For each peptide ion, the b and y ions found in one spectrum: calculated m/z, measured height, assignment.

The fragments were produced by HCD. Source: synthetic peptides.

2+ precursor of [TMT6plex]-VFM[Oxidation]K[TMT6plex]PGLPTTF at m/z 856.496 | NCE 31
166.086: 3 y1, 267.134: 15 y2, 329.239: 34 b1, 368.182: 3 y3,
465.234: 48 y4, 476.307: 19 b2, 539.330: 2 b5^2, 567.841: 17 b6^2,
623.342: 6 b3, 624.383: 100 b7^2, 672.909: 5 b8^2, 692.381: 2 y10^2,
723.433: 38 b9^2, 732.393: 33 y7, 773.957: 35 b10^2, 980.600: 17 b4,
1089.651: 14 y8, 1134.675: 6 b6, 1236.686: 4 y9, 1247.759: 32 b7,
1383.754: 13 y10

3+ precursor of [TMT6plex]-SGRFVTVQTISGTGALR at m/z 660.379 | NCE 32
175.119: 33 y1, 265.666: 6 b3^2, 288.203: 2 y2, 339.200: 2 b4^2,
374.224: 2 b2, 388.734: 2 b5^2, 416.262: 4 y4, 439.258: 5 b6^2,
488.793: 6 b7^2, 517.309: 3 y5, 530.325: 2 b3, 552.822: 13 b8^2,
574.331: 10 y6, 602.338: 2 y12^2, 603.346: 13 b9^2, 651.872: 4 y13^2,
659.888: 100 b10^2, 661.363: 30 y7, 703.404: 4 b11^2, 731.914: 4 b12^2,
774.447: 14 y8, 776.462: 4 b5, 782.438: 5 b13^2, 810.949: 9 b14^2,
846.468: 6 b15^2, 875.495: 17 y9, 877.509: 3 b6, 903.010: 6 b16^2,
976.578: 5 b7, 1003.553: 13 y10, 1102.621: 7 y11, 1203.669: 5 y12,
1205.684: 4 b9, 1449.806: 3 y14

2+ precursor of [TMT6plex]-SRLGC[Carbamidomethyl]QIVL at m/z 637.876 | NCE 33
132.102: 4 y1, 231.170: 15 y2, 317.202: 1 b1, 322.208: 3 b4^2,
402.223: 5 b5^2, 466.253: 56 b6^2, 473.303: 3 b2, 522.795: 99 b7^2,
572.329: 100 b8^2, 643.409: 1 b4, 803.440: 2 b5, 931.498: 9 b6,
1044.582: 9 b7, 1143.651: 1 b8

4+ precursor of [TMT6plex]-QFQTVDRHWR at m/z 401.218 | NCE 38
120.081: 100 Imm-F, 175.119: 38 y1, 218.791: 1 y4^3, 249.632: 5 y3^2,
327.683: 32 y4^2, 358.229: 96 b1, 361.198: 15 y2, 385.196: 13 y5^2,
434.730: 15 y6^2, 485.254: 30 y7^2, 498.257: 15 y3, 505.297: 19 b2,
549.284: 3 y8^2, 633.356: 3 b3

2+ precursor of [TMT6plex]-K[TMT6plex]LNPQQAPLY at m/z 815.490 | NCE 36
182.081: 2 y1, 295.165: 9 y2, 392.218: 19 y3, 463.255: 4 y4,
520.337: 57 b5^2, 584.366: 100 b6^2, 587.428: 21 b1, 619.885: 52 b7^2,
668.411: 2 b8^2, 700.512: 12 b2, 724.953: 3 b9^2, 814.555: 46 b3,
816.425: 1 y7, 911.608: 2 b4, 1039.666: 17 b5, 1167.725: 25 b6,
1238.762: 13 b7

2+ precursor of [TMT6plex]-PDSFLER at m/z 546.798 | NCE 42
175.119: 100 y1, 304.162: 7 y2, 417.246: 5 y3, 442.250: 38 b2,
529.282: 40 b3, 564.314: 4 y4, 651.346: 57 y5, 676.350: 41 b4,
766.373: 5 y6, 789.434: 14 b5

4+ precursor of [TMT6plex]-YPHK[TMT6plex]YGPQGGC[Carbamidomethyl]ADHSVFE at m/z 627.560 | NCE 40
148.060: 30 y1, 295.129: 25 y2, 314.176: 39 b3^2, 328.873: 48 b4^3,
383.227: 17 b5^3, 393.234: 100 b1, 402.234: 59 b6^3, 434.585: 8 b7^3,
477.271: 22 b8^3, 490.286: 26 b2, 492.805: 65 b4^2, 515.286: 13 b10^3,
568.629: 14 b11^3, 574.337: 37 b5^2, 592.308: 7 b12^3, 602.848: 68 b6^2,
627.345: 55 b3, 630.650: 57 b13^3, 651.374: 3 b7^2, 676.337: 9 b14^3,
705.347: 3 b15^3, 705.669: 5 y17^3, 715.403: 14 b8^2, 743.914: 8 b9^2,
772.425: 10 b10^2, 887.959: 3 b12^2, 945.472: 17 b13^2

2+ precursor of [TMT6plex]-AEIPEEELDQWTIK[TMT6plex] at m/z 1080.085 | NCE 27
376.276: 38 y1, 430.250: 62 b2, 489.360: 12 y2, 543.334: 100 b3,
590.407: 12 y3, 904.545: 25 y5, 1616.837: 12 y11

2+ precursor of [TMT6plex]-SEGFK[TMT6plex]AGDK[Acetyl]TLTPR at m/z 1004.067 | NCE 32
175.119: 18 y1, 272.172: 23 y2, 317.202: 10 b1, 373.219: 8 y3,
446.245: 15 b2, 486.303: 5 y4, 503.266: 5 b3, 587.351: 7 y5,
625.843: 13 b8^2, 650.335: 5 b4, 710.895: 5 b9^2, 752.938: 9 y11^2,
757.457: 100 y6, 761.419: 19 b10^2, 781.449: 19 y12^2, 817.961: 15 b11^2,
845.970: 9 y13^2, 868.485: 17 b12^2, 929.505: 12 y8, 1000.542: 12 y9,
1007.593: 12 b5, 1078.630: 7 b6, 1250.678: 46 b8, 1561.890: 6 y12

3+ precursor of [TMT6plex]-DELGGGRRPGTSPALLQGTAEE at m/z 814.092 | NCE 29
148.060: 76 y1, 277.103: 57 y2, 345.197: 71 b1, 348.140: 33 y3,
449.188: 10 y4, 457.748: 29 b7^2, 474.240: 62 b2, 506.209: 19 y5,
535.799: 95 b8^2, 587.324: 14 b3, 612.836: 5 b10^2, 634.268: 19 y6,
644.345: 5 b4, 663.360: 10 b11^2, 706.876: 19 b12^2, 755.402: 14 b13^2,
758.388: 10 b6, 790.921: 52 b14^2, 847.463: 100 b15^2, 904.005: 81 b16^2,
914.489: 5 b7, 968.034: 71 b17^2, 984.019: 29 y20^2, 996.545: 43 b18^2,
1028.526: 10 y10, 1047.069: 24 b19^2, 1048.540: 48 y21^2, 1082.587: 38 b20^2,
1147.109: 14 b21^2, 1370.680: 10 y14

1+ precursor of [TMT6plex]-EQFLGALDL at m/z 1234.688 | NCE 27
359.213: 15 b1, 487.271: 31 b2, 488.271: 1 y5, 601.356: 2 y6,
634.340: 52 b3, 747.424: 86 b4, 748.424: 3 y7, 804.445: 37 b5,
875.482: 84 b6, 876.483: 5 y8, 988.567: 72 b7, 1103.593: 100 b8